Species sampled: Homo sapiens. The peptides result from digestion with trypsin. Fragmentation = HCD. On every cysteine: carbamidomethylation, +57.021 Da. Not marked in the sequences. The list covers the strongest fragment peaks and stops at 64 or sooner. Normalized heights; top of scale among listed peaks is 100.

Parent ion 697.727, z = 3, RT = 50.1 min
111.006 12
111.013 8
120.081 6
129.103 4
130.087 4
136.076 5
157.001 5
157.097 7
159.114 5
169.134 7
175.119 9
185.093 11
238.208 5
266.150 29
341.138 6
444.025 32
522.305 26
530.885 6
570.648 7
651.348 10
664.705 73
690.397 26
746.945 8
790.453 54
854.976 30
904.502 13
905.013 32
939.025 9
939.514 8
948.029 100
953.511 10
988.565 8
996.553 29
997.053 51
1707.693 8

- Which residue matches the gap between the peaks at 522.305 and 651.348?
  The residue matching the gap of 129.043 is glutamate (E), residue mass 129.043.

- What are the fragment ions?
  y1 175.119; y4 522.305; y5 651.348; y11²⁺ 690.397; y12²⁺ 746.945; y13²⁺ 790.453; y14²⁺ 854.976; y15²⁺ 904.502; y16²⁺ 948.029; y17²⁺ 996.553; y17³⁺ 664.705; y16-H2O²⁺ 939.025; y16-NH3²⁺ 939.514; b3-H2O 266.150; a2 169.134; PS-CO internal 157.097; PS internal 185.093; F immonium 120.081; y17²⁺ M+1 997.053

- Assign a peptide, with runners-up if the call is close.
  VPSVESLFRSPIKESLFR 99%